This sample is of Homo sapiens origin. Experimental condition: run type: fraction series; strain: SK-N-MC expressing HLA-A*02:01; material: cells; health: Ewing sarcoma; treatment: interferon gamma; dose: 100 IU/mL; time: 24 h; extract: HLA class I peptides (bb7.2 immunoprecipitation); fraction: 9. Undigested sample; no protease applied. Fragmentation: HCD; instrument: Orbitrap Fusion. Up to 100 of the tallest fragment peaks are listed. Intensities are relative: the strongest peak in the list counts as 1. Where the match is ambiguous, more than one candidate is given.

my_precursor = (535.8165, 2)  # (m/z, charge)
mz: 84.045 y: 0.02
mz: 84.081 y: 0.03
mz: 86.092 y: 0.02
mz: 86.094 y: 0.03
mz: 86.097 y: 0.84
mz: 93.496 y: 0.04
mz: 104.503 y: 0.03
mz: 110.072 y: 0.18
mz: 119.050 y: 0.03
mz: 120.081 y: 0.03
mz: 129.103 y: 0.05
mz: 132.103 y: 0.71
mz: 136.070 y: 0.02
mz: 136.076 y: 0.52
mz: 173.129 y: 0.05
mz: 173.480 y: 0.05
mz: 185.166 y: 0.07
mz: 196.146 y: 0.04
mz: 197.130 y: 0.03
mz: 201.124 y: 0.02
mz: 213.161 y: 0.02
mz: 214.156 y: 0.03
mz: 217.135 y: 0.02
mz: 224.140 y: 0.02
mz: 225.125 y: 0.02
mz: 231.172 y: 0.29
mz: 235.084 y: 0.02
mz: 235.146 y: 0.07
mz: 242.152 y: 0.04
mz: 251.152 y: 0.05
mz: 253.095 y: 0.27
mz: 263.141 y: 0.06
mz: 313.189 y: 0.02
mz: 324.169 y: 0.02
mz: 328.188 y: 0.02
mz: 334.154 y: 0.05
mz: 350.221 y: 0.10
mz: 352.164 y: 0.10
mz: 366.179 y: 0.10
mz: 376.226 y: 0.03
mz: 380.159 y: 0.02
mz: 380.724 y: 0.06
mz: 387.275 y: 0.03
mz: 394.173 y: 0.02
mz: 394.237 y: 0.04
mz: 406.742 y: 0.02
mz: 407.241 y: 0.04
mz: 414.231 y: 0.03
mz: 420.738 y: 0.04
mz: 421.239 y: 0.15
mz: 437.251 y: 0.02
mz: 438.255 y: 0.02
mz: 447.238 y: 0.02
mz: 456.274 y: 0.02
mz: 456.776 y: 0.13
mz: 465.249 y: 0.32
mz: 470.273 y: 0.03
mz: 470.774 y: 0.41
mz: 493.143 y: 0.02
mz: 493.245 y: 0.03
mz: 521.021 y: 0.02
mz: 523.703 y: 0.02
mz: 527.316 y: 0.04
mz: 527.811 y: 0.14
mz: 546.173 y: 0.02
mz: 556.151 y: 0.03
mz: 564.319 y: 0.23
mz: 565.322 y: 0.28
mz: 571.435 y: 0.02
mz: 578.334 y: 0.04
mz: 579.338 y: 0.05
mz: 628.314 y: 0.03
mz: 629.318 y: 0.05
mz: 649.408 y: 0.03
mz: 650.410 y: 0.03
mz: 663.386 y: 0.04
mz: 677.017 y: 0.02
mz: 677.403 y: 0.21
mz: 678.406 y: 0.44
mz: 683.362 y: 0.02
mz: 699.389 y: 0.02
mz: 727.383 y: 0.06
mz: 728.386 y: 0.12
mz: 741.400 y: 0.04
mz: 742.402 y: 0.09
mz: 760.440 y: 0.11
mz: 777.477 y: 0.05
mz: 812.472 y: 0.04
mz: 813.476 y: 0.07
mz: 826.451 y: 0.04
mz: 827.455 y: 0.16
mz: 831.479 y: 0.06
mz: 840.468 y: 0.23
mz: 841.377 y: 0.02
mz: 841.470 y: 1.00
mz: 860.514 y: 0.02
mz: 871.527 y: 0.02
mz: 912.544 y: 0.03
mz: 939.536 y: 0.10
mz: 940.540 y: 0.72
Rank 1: VLHDVIYVI
Probability: 99%
PTMs: none; Calculated monoisotopic mass: 1069.6172 Da; Matched intensity: 41%; Backbone bonds with an ion: 7 of 8; Taxon: Homo sapiens; Neutral mass: 1069.618 Da
Fragment ions:
86.097: L/I immonium
132.103: y1+
136.076: Y immonium
465.249: b4+
231.172: y2+
564.319: b5+
840.468: b7+
677.403: b6+
110.072: H immonium
939.536: b8+
352.164: int. HDV
366.179: int. LHD
350.221: b3+
185.166: a2+
420.738: b7++
812.472: a7+
394.237: y3+
470.273: b8++
649.408: a6+
376.226: y3-H2O+
437.251: a4+
447.238: b4-H2O+
213.161: b2+
328.188: int. DVI